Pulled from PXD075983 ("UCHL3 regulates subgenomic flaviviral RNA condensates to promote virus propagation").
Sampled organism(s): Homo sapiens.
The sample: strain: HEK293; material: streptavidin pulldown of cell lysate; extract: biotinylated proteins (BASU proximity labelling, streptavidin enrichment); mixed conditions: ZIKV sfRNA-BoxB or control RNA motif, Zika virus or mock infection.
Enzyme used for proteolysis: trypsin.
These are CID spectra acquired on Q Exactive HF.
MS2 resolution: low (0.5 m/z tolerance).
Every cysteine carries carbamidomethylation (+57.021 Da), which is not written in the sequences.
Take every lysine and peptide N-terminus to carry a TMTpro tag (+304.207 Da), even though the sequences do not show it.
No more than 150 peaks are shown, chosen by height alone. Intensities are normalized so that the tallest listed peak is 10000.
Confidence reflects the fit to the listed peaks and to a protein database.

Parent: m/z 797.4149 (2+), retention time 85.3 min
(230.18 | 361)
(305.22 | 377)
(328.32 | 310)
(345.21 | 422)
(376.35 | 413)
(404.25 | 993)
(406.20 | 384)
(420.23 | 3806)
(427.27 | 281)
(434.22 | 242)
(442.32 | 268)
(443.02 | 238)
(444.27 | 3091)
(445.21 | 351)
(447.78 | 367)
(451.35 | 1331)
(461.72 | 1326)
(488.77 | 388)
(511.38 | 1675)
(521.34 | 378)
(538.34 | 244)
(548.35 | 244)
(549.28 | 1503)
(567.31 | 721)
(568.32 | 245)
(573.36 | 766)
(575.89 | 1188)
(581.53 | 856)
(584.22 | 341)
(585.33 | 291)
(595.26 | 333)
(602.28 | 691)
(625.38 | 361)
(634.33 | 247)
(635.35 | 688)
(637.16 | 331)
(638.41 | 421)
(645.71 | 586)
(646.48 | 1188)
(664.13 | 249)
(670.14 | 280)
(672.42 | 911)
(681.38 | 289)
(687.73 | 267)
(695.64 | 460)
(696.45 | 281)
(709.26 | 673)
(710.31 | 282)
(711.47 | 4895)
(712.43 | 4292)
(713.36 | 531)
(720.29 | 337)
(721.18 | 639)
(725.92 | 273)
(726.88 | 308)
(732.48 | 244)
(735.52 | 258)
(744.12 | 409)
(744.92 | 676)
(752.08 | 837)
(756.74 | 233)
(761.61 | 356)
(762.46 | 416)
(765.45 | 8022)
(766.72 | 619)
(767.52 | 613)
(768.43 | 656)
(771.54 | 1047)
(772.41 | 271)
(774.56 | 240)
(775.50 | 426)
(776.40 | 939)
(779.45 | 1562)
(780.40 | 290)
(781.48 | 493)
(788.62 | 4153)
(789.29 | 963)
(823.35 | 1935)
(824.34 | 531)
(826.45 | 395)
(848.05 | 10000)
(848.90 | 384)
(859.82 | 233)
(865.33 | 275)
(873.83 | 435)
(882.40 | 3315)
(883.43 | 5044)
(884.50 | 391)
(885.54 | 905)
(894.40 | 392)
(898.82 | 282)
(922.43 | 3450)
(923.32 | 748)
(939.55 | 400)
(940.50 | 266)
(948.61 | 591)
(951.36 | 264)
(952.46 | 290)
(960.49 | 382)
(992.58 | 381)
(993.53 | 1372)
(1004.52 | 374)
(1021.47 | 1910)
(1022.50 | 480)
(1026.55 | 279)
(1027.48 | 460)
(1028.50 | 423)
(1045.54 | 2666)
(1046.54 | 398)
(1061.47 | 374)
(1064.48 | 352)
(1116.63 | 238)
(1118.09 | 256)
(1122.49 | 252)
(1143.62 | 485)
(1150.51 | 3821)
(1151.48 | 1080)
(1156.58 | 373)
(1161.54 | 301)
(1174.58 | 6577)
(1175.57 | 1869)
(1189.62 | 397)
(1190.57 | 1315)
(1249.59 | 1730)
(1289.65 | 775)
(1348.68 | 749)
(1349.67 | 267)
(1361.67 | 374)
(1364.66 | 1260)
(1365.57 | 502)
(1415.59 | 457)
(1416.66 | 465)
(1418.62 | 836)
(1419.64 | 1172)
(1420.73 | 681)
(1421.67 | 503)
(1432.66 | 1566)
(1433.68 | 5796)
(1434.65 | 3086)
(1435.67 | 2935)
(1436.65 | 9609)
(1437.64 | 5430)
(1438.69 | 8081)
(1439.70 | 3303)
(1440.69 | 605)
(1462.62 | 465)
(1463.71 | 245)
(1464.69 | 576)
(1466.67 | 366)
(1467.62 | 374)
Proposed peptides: {"DECNVVEVVAR": "99%"}
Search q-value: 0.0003; Protein match: Nucleoplasmin-3 (NPM3, O75607); Taxon: Homo sapiens; Observed mass: 1592.815 Da; Order taken from the database: none
Fragment ions: 345.21: y3 | 420.23: b1 | 427.27: y4-NH3 | 444.27: y4 | 445.21: y4 iso1 | 521.34: a2 | 549.28: b2 | 573.36: y5 | 672.42: y6 | 681.38: a3 | 709.26: b3 | 710.31: b3 iso1 | 771.54: y7 | 772.41: y7 iso1 | 788.62: p-H2O++ | 823.35: b4 | 824.34: b4 iso1 | 885.54: y8 | 922.43: b5 | 923.32: b5 iso1 | 993.53: a6 | 1004.52: b6-NH3 | 1021.47: b6 | 1022.50: b6 iso1 | 1027.48: y9-H2O | 1045.54: y9 | 1046.54: y9 iso1 | 1150.51: b7 | 1151.48: b7 iso1 | 1156.58: y10-H2O | 1174.58: y10 | 1175.57: y10 iso1 | 1249.59: b8 | 1348.68: b9 | 1349.67: b9 iso1 | 1419.64: b10 | 1420.73: b10 iso1